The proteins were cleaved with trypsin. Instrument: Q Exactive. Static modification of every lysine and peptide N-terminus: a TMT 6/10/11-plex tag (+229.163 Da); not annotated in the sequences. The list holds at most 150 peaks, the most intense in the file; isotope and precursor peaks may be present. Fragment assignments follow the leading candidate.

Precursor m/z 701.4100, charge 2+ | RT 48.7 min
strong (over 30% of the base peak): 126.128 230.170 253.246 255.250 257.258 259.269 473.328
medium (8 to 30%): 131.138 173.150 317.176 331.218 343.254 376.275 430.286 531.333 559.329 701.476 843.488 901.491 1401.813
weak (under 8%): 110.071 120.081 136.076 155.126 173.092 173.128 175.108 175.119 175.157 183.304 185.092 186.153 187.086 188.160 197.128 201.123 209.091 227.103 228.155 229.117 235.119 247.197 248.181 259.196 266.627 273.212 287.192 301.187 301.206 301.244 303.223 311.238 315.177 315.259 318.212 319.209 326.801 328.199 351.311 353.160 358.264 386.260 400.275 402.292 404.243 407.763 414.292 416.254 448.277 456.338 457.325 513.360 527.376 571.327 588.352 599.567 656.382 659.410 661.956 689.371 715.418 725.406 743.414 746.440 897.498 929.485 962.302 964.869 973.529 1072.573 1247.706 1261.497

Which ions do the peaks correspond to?
y1+ +K 376.275 | y2+ +P 473.328 | y3+ +W 659.410 | y4+ +S 746.440 | y5+ +P 843.488 | b1+ +T 331.218 | b2+ +V 430.286 | b3+ +E 559.329 | b4+ +P 656.382 | b5+ +S 743.414 | b6+ +W 929.485 | y1-H2O+ 358.264 | b5-H2O+ 725.406 | a1+ 303.223 | a2+ 402.292 | a3+ 531.333 | a5+ 715.418 | precursor+ 1401.813 | cleaved tag 230.170 | reporter 126.128 | reporter 131.138

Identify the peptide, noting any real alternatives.
TVEPSWPK (99%)

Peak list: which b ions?
b1, b2, b3, b4, b5 and b6.